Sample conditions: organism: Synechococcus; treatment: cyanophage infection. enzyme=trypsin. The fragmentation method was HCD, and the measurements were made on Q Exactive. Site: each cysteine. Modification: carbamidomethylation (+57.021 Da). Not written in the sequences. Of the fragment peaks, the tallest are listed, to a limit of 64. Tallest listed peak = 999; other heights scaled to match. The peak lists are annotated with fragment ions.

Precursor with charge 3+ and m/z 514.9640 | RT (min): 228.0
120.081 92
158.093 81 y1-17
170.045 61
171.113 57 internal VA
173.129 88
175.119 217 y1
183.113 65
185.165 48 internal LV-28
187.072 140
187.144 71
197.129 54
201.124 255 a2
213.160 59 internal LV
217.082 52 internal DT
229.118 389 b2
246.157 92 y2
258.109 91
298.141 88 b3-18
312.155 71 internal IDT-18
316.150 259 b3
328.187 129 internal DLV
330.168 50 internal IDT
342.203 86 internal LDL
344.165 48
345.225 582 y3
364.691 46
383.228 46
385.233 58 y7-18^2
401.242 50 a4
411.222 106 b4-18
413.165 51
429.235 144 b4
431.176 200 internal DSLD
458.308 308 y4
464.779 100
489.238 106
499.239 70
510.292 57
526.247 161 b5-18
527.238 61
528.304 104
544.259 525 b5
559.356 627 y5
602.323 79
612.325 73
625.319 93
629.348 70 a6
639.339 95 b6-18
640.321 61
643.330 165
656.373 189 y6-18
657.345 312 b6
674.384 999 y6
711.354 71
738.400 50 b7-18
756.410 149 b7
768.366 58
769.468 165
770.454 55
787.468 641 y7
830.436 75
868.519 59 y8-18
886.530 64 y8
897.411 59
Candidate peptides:
  IDSLDLVIDTIVAR, confident, 99%
Mods: none
Calculated mass: 1541.8665 Da
Share of listed intensity explained: 76%
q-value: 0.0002
Neutral mass: 1541.870 Da
Order taken from the database: I1-D2